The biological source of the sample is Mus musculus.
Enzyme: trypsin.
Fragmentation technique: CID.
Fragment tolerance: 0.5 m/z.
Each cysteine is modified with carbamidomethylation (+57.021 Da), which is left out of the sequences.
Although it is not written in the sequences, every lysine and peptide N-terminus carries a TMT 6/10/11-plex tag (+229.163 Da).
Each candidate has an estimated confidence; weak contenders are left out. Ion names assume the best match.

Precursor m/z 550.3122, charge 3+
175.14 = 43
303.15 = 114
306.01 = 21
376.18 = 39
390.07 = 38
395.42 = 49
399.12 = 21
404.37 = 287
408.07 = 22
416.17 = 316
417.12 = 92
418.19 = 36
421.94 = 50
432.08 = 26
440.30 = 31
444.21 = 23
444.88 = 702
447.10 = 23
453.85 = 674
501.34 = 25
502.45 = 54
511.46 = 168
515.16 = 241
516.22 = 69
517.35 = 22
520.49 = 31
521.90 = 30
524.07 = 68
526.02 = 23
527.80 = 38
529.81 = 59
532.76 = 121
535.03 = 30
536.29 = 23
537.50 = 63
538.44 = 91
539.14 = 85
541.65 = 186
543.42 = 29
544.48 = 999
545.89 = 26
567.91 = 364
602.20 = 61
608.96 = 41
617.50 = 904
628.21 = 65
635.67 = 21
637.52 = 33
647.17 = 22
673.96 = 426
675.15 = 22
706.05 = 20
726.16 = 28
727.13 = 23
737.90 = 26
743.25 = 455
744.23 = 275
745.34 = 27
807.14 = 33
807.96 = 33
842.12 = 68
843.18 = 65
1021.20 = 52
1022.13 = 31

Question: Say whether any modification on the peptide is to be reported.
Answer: No reportable modification.

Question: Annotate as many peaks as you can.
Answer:
y2 +QR	303.15
y3 +I	416.17
y4 +V	515.16
y5 +L	628.21
y6 +D	743.25
b5	807.14
b5^2	404.37
b6^2 +V	453.85
b7^2 +D	511.46
b8^2 +L	567.91
b9^2 +V	617.50
b10^2 +I	673.96
y3-NH3	399.12
b6-H2O^2	444.88
parent-H2O^3	544.48
y3 isotope	417.12
y4 isotope	516.22
y6 isotope	744.23

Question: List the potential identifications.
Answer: SFQNTVDLVIQR 99%

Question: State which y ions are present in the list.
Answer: y2, y3, y4, y5 and y6.

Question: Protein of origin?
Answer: Leucine-rich repeat-containing protein 7 (Lrrc7, Q80TE7), residues 1475 to 1486.

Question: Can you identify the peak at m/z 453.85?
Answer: Peak m/z 453.85 -> b6^2: the first 6 residues (SFQNTV), charge 2+.

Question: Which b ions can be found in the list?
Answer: b5, b6, b7, b8, b9 and b10.